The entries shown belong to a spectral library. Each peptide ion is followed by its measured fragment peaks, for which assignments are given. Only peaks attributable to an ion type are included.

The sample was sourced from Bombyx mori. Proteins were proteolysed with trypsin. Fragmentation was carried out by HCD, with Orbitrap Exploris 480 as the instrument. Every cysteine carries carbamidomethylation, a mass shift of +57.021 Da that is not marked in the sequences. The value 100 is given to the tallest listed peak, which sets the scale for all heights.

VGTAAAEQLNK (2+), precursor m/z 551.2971
115.09/9 "int AA-CO",129.10/100 "a2",130.09/37 "y1-NH3",143.08/11 "int AA",145.10/22 "int TA-CO",147.11/67 "y1",
155.08/16 "int TA-H2O",157.10/27 "b2",159.08/9 "int GT",173.09/17 "int TA",212.10/16 "int GTA-H2O",214.12/10 "int AAA",
230.11/10 "int GTA",240.14/20 "b3-H2O",244.13/13 "y2-NH3",258.15/23 "b3",261.16/24 "y2",301.15/11 "int GTAA",
311.17/15 "b4-H2O",374.24/15 "y3",492.76/22 "y10-H2O++",502.31/14 "y4",631.34/21 "y5",702.38/51 "y6",
773.42/73 "y7",844.46/35 "y8",945.50/14 "y9",984.52/9 "y10-H2O",1002.52/34 "y10"
Assignment confidence: secure, 99%

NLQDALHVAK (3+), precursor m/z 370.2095
129.10/100 "y1-H2O",130.09/59 "y1-NH3",147.11/79 "y1",200.14/88 "a2",201.12/9 "y2-NH3",211.11/14 "b2-NH3",
218.15/41 "y2",227.64/12 "y4++",228.13/19 "b2",284.18/10 "y5++",317.22/27 "y3",319.70/11 "y6++",
322.19/8 "int ALH",377.22/12 "y7++",421.26/8 "int ALHV",432.24/16 "y8-H2O++",432.74/43 "y8-NH3++",454.28/35 "y4",
567.36/13 "y5",638.40/12 "y6",753.43/12 "y7",891.48/9 "b8"
Assignment confidence: secure, 99%